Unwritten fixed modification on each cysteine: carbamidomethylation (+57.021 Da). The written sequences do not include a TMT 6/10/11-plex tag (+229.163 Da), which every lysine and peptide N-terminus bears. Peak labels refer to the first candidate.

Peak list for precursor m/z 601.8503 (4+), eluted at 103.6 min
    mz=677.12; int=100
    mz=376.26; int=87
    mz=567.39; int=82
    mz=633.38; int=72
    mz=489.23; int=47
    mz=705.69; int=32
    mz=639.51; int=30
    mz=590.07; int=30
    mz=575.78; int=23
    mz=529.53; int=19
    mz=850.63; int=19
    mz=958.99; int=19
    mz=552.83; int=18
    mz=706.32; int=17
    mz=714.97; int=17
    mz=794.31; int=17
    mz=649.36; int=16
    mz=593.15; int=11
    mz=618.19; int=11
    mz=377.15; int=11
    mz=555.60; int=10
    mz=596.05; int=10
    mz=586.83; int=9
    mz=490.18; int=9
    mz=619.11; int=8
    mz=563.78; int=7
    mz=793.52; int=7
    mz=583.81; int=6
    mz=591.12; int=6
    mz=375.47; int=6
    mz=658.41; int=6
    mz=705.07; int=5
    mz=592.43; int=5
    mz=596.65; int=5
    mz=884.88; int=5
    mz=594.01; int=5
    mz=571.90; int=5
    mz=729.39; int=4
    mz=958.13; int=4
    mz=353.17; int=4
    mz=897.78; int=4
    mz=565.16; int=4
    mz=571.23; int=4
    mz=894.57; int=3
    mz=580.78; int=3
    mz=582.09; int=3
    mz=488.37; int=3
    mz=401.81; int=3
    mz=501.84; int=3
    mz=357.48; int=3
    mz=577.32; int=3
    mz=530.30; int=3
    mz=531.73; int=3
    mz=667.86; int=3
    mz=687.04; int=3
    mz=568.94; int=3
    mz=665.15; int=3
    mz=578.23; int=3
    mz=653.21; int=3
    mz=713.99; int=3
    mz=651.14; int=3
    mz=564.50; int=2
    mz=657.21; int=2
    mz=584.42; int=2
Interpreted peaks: y1 +K (376.26), y2 +L (489.23), y3 +E (618.19), y4 +S (705.69), b8++ (729.39), b9++ +E (794.31), b10++ +I (850.63), b12++ +SE (958.99), y1 isotope (377.15), y2 isotope (490.18)
Peptide call: EQLLEKEEEISELK (99%)
Chemical formula: C98[13C]12H185N20[15N]3O35; Error: +0.2 ppm; Matched intensity: 29%; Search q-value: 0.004; Protein match: Liprin-alpha-2 (Ppfia2, Q8BSS9); Organism: Mus musculus; Observed mass: 2403.372 Da

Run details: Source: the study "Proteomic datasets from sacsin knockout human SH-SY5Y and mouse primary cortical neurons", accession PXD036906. The sample originates from Mus musculus. The digest was prepared with trypsin. Fragmentation used: CID. MS2 resolution: low (0.5 m/z tolerance).